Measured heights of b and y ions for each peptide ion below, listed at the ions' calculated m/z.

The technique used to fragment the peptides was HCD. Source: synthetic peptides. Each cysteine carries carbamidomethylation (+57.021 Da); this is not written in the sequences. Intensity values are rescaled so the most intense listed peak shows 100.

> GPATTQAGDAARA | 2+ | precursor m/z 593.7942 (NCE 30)
155.081 48 b2
226.119 44 b3
246.156 4 y2
317.193 7 y3
327.166 32 b4
380.191 6 y8^2
388.230 28 y4
428.214 9 b5
481.239 4 y10^2
503.257 9 y5
556.273 13 b6
560.279 73 y6
565.283 14 y12^2
627.310 4 b7
631.316 95 y7
759.374 80 y8
860.422 100 y9
961.470 63 y10
1032.507 29 y11

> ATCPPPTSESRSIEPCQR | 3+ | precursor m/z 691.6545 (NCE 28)
173.092 2 b2
333.123 3 b3
560.261 3 y4
566.780 2 y9^2
674.817 1 y11^2
692.830 5 b13^2
773.868 9 y13^2
822.394 28 y14^2
870.920 100 y15^2
950.936 10 y16^2

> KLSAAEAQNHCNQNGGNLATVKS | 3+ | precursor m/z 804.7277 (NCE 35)
106.050 9 y1
234.145 100 y2
242.186 22 b2
329.218 13 b3
333.213 17 y3
400.255 9 b4
434.261 26 y4
471.293 9 b5
505.298 13 y5
525.770 9 b10^2
600.335 13 b6
662.807 17 b12^2
671.372 9 b7
726.836 13 b13^2
750.355 4 y14^2
783.858 17 b14^2
807.376 4 y15^2
840.879 17 b16^2
846.468 9 y9
897.900 65 b17^2
906.924 4 y17^2
913.474 13 b9
954.443 17 b18^2
989.961 9 b19^2
1006.964 4 y19^2
1050.533 4 b10
1085.998 17 y21^2
1142.540 9 y22^2
1324.606 4 b12

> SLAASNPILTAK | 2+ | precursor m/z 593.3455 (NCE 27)
147.113 3 y1
201.123 66 b2
218.150 5 y2
272.160 44 b3
319.198 12 y3
321.713 3 y6^2
343.198 9 b4
422.250 1 y8^2
430.230 4 b5
432.282 8 y4
457.769 2 y9^2
493.287 9 y10^2
544.273 2 b6
549.830 3 y11^2
642.419 43 y6
756.461 21 y7
843.493 50 y8
914.531 52 y9
968.541 2 b10
985.568 100 y10

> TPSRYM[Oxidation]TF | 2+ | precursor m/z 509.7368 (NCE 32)
166.086 69 y1
199.108 27 b2
267.134 49 y2
286.140 3 b3
303.156 6 b5^2
376.673 48 b6^2
442.241 14 b4
459.213 100 y7^2
605.304 21 b5
733.334 10 y5
752.340 59 b6
820.366 100 y6
917.419 52 y7

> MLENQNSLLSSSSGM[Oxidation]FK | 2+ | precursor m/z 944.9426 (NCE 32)
147.113 13 y1
245.132 56 b2
294.181 25 y2
374.174 26 b3
441.217 10 y3
488.217 17 b4
498.238 24 y4
585.270 21 y5
616.276 16 b5
672.302 28 y6
758.359 2 y14^2
759.334 40 y7
817.351 5 b7
846.366 100 y8
930.435 3 b8
959.450 66 y9
1072.534 24 y10
1159.566 27 y11
1273.609 29 y12
1401.668 4 y13
1515.711 6 y14

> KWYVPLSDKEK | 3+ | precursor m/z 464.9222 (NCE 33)
147.113 56 y1
276.155 8 y2
303.658 10 y5^2
315.182 6 b2
337.687 4 b5^2
404.250 27 y3
408.727 38 y7^2
458.261 2 y8^2
478.245 29 b3
519.277 15 y4
559.306 4 b9^2
577.313 100 b4
606.309 81 y5
674.366 8 b5
719.393 23 y6
787.450 4 b6
816.446 33 y7
915.515 4 y8

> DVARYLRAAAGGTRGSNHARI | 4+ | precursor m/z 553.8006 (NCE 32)
132.102 75 y1
215.103 50 b2
437.748 75 b7^2
486.936 50 b14^3
563.297 75 y11^2
572.968 50 b17^3
590.987 50 y17^3
598.816 100 y12^2
618.654 50 b18^3
634.334 50 y13^2
642.333 50 b19^3
669.853 75 y14^2